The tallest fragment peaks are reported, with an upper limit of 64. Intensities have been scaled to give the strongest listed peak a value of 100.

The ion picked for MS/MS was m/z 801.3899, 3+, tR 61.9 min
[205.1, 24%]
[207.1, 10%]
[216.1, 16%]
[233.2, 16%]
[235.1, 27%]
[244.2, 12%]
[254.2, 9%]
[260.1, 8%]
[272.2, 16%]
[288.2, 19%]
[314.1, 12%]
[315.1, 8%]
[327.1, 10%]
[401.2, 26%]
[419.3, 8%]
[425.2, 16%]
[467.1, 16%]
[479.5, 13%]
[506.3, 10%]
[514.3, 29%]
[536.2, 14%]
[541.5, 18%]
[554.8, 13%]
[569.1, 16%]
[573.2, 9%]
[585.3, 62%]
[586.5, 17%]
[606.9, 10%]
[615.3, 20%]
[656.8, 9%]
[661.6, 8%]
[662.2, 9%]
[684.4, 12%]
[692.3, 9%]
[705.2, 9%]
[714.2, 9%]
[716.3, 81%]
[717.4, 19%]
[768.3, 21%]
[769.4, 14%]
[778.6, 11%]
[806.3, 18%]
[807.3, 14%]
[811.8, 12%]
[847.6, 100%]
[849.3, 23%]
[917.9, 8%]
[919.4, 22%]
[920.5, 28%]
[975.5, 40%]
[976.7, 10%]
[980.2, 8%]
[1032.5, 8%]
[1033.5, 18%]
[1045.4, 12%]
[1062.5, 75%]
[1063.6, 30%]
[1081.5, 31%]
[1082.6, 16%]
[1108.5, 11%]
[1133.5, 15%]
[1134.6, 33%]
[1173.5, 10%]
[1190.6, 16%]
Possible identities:
1) TMPHPGFPTDMQSQMMALLLR, probability 0.99
Precursor mass error: +2.7 ppm
Share of listed intensity explained: 57%
Precursor neutral mass: 2401.148 Da
Stretches of unproven order: T1-M2, P3-H4, P5-F7, P8-D10, L20-R21
What each peak is: [(288.2, "y2"), (401.2, "y3"), (514.3, "y4"), (585.3, "y5"), (716.3, "y6"), (847.6, "y7"), (975.5, "y8"), (1062.5, "y9"), (1190.6, "y10"), (661.6, "y11++"), (233.2, "b2"), (467.1, "b4"), (768.3, "b7"), (1081.5, "b10"), (606.9, "b11++"), (714.2, "b13++"), (778.6, "b14++"), (1173.5, "y10-NH3"), (705.2, "b13-H2O++"), (205.1, "a2"), (536.2, "a5"), (586.5, "y5 isotope"), (717.4, "y6 isotope"), (1063.6, "y9 isotope"), (1082.6, "b10 isotope")]

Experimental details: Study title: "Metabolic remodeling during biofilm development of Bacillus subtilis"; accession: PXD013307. The sample originates from Bacillus subtilis subsp. subtilis NCIB 3610 = ATCC 6051 = DSM 10. Experimental condition: strain: NCIB 3610; material: pellicle biofilm cells; time: 28 h. Enzyme used for proteolysis: trypsin. Fragmentation type: HCD. Fragment m/z values are accurate only to about 0.5.